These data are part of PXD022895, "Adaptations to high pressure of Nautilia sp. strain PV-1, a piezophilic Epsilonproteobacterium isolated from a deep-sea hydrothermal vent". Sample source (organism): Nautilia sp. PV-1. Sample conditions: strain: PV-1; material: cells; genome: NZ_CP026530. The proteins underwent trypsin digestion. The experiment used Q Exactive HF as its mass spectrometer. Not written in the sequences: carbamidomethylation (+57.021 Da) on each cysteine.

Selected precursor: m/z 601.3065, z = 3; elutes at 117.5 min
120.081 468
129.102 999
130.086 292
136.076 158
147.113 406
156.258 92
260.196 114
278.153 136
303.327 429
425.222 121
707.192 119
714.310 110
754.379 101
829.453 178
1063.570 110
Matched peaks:
m/z 129.102: y1-H2O
m/z 120.081: imm F
m/z 147.113: y1
m/z 130.086: y1-NH3
m/z 278.153: y2
m/z 425.222: y3
m/z 754.379: y6
ID: KFEDTKADITDIFMK
Chance of being right: 90%
Other possibilities: none
Elemental formula: C81H128N18O26S | Matched intensity: 66%